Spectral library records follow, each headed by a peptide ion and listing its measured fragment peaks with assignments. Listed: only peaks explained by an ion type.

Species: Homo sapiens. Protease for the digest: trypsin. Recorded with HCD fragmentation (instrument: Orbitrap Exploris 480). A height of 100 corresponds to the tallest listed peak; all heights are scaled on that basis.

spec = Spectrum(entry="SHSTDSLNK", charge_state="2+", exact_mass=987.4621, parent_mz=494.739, peak_list={110.071: (24.1, "H immonium"), 129.102: (100.0, "y1-H2O"), 130.087: (18.8, "y1-NH3"), 147.113: (35.0, "y1"), 173.128: (7.2, "int SL-CO"), 197.104: (17.9, "a2"), 201.123: (6.9, "int SL"), 225.099: (89.4, "b2"), 244.132: (7.6, "y2-NH3"), 261.156: (24.7, "y2"), 312.131: (9.9, "b3"), 442.219: (5.7, "y8-H2O^2"), 451.222: (18.1, "y8^2"), 461.274: (11.7, "y4"), 485.729: (21.5, "prec-H2O^2"), 528.203: (8.9, "b5"), 597.224: (9.3, "b6-H2O"), 615.238: (11.0, "b6"), 677.349: (9.8, "y6"), 710.306: (11.8, "b7-H2O"), 728.327: (6.4, "b7"), 746.369: (10.1, "y7-H2O"), 764.379: (68.9, "y7")})
Posterior probability: 99%

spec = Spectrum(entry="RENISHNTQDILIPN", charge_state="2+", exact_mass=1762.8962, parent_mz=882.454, peak_list={213.087: (5.5, "y2-NH3"), 230.114: (89.3, "y2"), 343.198: (6.3, "y3"), 476.734: (2.8, "b8^2"), 513.285: (2.8, "b4"), 540.763: (5.7, "b9^2"), 589.273: (4.3, "b10-H2O^2"), 598.277: (85.8, "b10^2"), 645.814: (4.6, "b11-H2O^2"), 646.304: (4.5, "b11-NH3^2"), 654.819: (100.0, "b11^2"), 702.361: (4.0, "b12-H2O^2"), 702.850: (7.2, "b12-NH3^2"), 711.361: (89.3, "b12^2"), 737.374: (4.6, "b6"), 758.899: (2.1, "b13-H2O^2"), 759.395: (2.1, "b13-NH3^2"), 767.904: (19.8, "b13^2"), 851.415: (2.6, "b7"), 952.451: (2.9, "b8"), 1195.549: (7.8, "b10"), 1421.711: (12.1, "b12"), 1506.803: (21.4, "a13"), 1534.797: (55.7, "b13")})
Posterior probability: 99%

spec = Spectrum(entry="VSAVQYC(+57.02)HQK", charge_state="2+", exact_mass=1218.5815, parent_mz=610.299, peak_list={129.102: (48.7, "y1-H2O"), 130.087: (13.8, "y1-NH3"), 131.081: (9.7, "int SA-CO"), 143.118: (27.8, "int AV-CO"), 147.113: (24.4, "y1"), 159.077: (13.7, "int SA"), 159.113: (31.1, "a2"), 169.097: (40.4, "b2-H2O"), 171.113: (10.5, "int AV"), 187.108: (30.8, "b2"), 228.135: (14.0, "int VQ"), 240.134: (97.7, "b3-H2O"), 257.162: (11.1, "y2-H2O"), 258.145: (62.1, "b3"), 266.124: (9.6, "int HQ"), 275.172: (20.0, "y2"), 299.173: (12.6, "int AVQ"), 329.219: (25.5, "a4"), 357.216: (12.4, "b4"), 412.231: (31.0, "y3"), 423.684: (18.3, "y6-NH3^2"), 432.194: (12.7, "y6^2"), 481.730: (28.8, "y7^2"), 517.248: (34.7, "y8^2"), 560.764: (46.5, "y9^2"), 572.266: (31.7, "y4"), 589.216: (10.1, "int QYC(+57.02)H"), 735.325: (84.3, "y5"), 846.359: (64.4, "y6-NH3"), 863.384: (100.0, "y6"), 945.426: (10.3, "b8"), 962.454: (51.6, "y7"), 1033.488: (46.1, "y8"), 1120.519: (38.4, "y9")})
Posterior probability: 99%

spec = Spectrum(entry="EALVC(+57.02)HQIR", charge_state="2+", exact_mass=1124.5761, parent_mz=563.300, peak_list={173.092: (18.6, "a2"), 175.121: (30.3, "y1"), 183.076: (9.1, "b2-H2O"), 201.087: (48.2, "b2"), 296.162: (7.1, "b3-H2O"), 314.171: (23.8, "b3"), 357.179: (22.0, "y5^2"), 406.714: (19.5, "y6^2"), 416.263: (14.9, "y3"), 463.255: (24.7, "y7^2"), 498.775: (9.5, "y8^2"), 553.322: (36.4, "y4"), 554.293: (46.9, "prec-H2O^2"), 713.353: (100.0, "y5"), 812.421: (61.2, "y6"), 925.510: (21.1, "y7")})
Posterior probability: 90%